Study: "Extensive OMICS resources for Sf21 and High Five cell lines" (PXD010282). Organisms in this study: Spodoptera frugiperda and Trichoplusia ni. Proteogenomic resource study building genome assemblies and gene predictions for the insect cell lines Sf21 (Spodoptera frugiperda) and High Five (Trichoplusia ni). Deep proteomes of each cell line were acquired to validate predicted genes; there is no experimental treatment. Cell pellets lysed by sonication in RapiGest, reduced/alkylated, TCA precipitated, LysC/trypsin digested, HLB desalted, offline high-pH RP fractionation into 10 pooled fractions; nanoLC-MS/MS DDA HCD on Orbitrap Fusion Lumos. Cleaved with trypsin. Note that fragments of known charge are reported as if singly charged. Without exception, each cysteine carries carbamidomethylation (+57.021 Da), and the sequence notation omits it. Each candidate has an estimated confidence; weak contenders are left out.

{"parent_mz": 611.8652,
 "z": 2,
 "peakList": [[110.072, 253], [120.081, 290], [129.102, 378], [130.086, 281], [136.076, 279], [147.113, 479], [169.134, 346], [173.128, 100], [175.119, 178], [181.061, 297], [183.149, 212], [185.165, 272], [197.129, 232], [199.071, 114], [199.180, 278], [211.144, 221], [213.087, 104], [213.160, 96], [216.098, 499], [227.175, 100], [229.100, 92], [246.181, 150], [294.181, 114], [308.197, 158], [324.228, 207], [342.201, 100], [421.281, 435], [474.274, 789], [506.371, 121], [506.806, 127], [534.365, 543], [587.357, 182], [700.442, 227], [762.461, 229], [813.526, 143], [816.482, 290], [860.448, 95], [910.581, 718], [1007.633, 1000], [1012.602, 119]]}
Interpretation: SQPPLLIPMVK (confident, 99%)
Modifications: none; Calculated mass: 1221.7155 Da; Error: +0.3 ppm; Share of listed intensity explained: 67%; Bonds covered: 8 of 10; Precursor neutral mass: 1221.716 Da; Residues the ladder does not order: S1-Q2, P8-M9
Peaks accounted for: y1+ +K = 147.11, y2+ +V = 246.18, y4+ +PM = 474.27, y5+ +I = 587.36, y5++ = 294.18, y6+ +L = 700.44, y7+ +L = 813.53, y8+ +P = 910.58, y9+ +P = 1007.63, b2+ +SQ = 216.10, y1-H2O+ = 129.10, y1-NH3+ = 130.09, b2-NH3+ = 199.07, int PL-CO = 183.15, int LL-CO = 199.18, int PL = 211.14, int LL = 227.18, int PM = 229.10, int PPL = 308.20, int PLL = 324.23, int PPLL = 421.28, int PPLLI = 534.37